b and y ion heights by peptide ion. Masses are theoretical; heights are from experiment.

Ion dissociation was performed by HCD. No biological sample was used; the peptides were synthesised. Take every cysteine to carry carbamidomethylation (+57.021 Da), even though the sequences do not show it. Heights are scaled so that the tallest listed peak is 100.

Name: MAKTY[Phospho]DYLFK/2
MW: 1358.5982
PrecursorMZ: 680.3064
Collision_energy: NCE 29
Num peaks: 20
147.113 32 y1
203.085 9 b2
294.181 49 y2
331.180 7 b3
407.265 7 y3
432.228 7 b4
533.719 1 b8²⁺
570.329 20 y4
579.268 100 y8²⁺
614.786 43 y9²⁺
675.257 2 b5
685.356 4 y5
790.284 18 b6
928.385 16 y6
953.347 16 b7
1029.433 63 y7
1066.432 24 b8
1157.528 18 y8
1213.500 10 b9
1228.565 9 y9

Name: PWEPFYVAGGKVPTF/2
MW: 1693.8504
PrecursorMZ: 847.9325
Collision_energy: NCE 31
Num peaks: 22
166.086 3 y1
267.134 19 y2
284.139 100 b2
364.187 92 y3
413.182 99 b3
463.255 10 y4
510.235 4 b4
591.350 3 y5
641.845 3 y12²⁺
648.372 3 y6
657.303 7 b5
666.343 4 b12²⁺
705.393 13 y7
776.430 15 y8
875.499 9 y9
990.472 4 b8
1038.562 5 y10
1104.515 3 b10
1232.610 11 b11
1282.683 21 y12
1331.678 19 b12
1411.726 4 y13

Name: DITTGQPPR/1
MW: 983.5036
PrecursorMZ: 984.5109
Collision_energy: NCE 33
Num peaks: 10
175.119 10 y1
229.118 3 b2
330.166 8 b3
369.224 44 y3
497.283 7 y4
554.305 7 y5
616.294 7 b6
655.352 8 y6
713.346 5 b7
869.484 100 y8

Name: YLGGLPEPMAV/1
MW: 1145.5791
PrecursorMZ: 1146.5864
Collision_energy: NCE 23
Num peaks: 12
391.198 2 b4
417.217 23 y4
504.282 10 b5
601.334 3 b6
643.312 100 y6
730.377 37 b7
756.396 4 y7
813.417 4 y8
827.430 2 b8
870.439 12 y9
958.470 15 b9
1029.507 20 b10

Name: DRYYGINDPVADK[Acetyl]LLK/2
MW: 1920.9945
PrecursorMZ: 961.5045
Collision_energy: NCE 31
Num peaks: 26
147.113 16 y1
260.197 21 y2
272.135 1 b2
373.281 10 y3
499.222 2 b8²⁺
543.386 21 y4
547.749 6 b9²⁺
598.262 5 b4
658.413 8 y5
729.451 11 y6
768.367 5 b6
775.368 12 b13²⁺
831.910 2 b14²⁺
882.410 12 b7
903.991 33 y15²⁺
925.572 52 y8
997.437 100 b8
1040.599 2 y9
1154.642 3 y10
1193.559 18 b10
1264.596 12 b11
1324.747 5 y12
1379.623 41 b12
1549.728 13 b13
1662.812 12 b14
1775.896 8 b15

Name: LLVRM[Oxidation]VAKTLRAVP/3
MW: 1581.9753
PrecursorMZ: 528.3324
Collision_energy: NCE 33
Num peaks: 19
116.071 100 y1
227.175 29 b2
315.194 11 b5²⁺
364.728 11 b6²⁺
392.756 11 y7²⁺
442.277 7 y4
514.818 7 b9²⁺
555.361 25 y5
629.380 18 b5
649.410 4 b11²⁺
656.409 93 y6
678.911 54 y12²⁺
684.929 18 b12²⁺
728.449 11 b6
734.463 61 b13²⁺
735.453 46 y13²⁺
784.504 43 y7
799.486 25 b7
855.541 14 y8

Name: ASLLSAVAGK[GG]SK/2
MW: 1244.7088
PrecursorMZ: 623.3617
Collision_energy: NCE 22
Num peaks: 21
147.113 4 y1
234.145 8 y2
272.160 21 b3
385.245 22 b4
472.277 10 b5
476.283 7 y3
487.785 11 y9²⁺
533.304 55 y4
543.314 17 b6
544.327 17 y10²⁺
587.843 3 y11²⁺
604.341 63 y5
642.382 18 b7
703.410 45 y6
713.419 17 b8
770.441 3 b9
774.447 39 y7
861.479 100 y8
974.563 27 y9
1012.579 8 b10
1099.611 4 b11

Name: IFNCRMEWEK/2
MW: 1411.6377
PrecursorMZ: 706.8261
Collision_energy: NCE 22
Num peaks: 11
147.113 65 y1
261.160 17 b2
276.155 48 y2
462.235 84 y3
576.750 41 y8²⁺
633.773 40 b9²⁺
650.284 55 y9²⁺
951.418 83 b7
1137.497 53 b8
1152.492 36 y8
1266.539 100 b9